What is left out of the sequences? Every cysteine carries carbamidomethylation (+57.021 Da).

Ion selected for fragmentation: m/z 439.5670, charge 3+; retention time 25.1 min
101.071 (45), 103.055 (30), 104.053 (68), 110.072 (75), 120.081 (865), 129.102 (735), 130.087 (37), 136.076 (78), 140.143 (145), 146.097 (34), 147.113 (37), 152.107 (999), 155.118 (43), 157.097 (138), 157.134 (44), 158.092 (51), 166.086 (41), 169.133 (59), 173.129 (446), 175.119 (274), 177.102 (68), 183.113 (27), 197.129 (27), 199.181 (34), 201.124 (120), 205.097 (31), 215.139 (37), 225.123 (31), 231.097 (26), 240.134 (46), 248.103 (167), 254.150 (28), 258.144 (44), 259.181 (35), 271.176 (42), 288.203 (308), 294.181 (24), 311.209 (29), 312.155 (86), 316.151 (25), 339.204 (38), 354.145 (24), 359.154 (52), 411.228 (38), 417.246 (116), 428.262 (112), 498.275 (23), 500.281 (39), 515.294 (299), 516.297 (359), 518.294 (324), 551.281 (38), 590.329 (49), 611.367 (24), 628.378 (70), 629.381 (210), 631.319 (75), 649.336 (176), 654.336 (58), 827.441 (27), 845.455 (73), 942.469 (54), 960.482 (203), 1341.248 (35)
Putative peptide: GVTVDK[+68.0262]MTELR
Certainty: 99%
Modifications: crotonylation on K6
Calculated mass: 1315.6806 Da
Mass error: -1.1 ppm
Intensity explained: 36%
Bond coverage: 9 of 10
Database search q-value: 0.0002
Precursor neutral mass: 1315.679 Da
Residues the ladder does not order: G1-V2
Peak identities: y1 at 175.119 | y2 at 288.203 | y3 at 417.246 | y4 at 518.294 | y5 at 649.336 | y6 at 845.455 | y7 at 960.482 | b2 at 157.097 | b3 at 258.144 | y1-NH3 at 158.092 | y2-NH3 at 271.176 | y4-H2O at 500.281 | y5-H2O at 631.319 | y6-H2O at 827.441 | y7-H2O at 942.469 | b3-H2O at 240.134 | b4-H2O at 339.204 | a2 at 129.102 | internal TVD at 316.151 | immonium M at 104.053

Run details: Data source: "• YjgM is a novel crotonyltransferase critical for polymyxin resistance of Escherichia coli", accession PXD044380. Origin (species): Escherichia coli. Experimental condition: material: whole-cell protein; genotype: wild type; extract: crotonyl-lysine peptide enrichment. The digesting enzyme was trypsin. Acquired on Q Exactive with HCD.